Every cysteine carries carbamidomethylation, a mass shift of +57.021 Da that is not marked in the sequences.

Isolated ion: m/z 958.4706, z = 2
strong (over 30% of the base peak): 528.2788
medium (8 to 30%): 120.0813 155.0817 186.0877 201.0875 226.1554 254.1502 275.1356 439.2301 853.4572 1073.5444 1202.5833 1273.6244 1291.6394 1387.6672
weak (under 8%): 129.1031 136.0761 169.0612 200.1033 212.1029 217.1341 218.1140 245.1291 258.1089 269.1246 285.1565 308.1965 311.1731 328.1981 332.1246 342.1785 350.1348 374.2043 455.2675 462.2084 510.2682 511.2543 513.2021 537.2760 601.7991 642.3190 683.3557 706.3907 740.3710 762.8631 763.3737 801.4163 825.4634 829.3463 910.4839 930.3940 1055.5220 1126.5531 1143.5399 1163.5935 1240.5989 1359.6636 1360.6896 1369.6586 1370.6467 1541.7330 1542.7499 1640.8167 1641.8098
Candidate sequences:
1) NSFYIGAYQAAINEAQR (prob. 0.70)
2) something unlisted (prob. 0.30)
Observed mass: 1914.927 Da
Marked peaks: 120.0813 is imm. F, 136.0761 is imm. Y, 332.1246 is b3-NH3, 801.4163 is y7, 1163.5935 is y10, 1273.6244 is y12-H2O, 1291.6394 is y12, 1542.7499 is b14

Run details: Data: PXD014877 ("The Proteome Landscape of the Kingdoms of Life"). Recorded for this sample: organism: Gallus gallus; fraction: high-pH fraction 7. The digest was prepared with trypsin. Acquisition details: instrument Q Exactive, fragmentation HCD.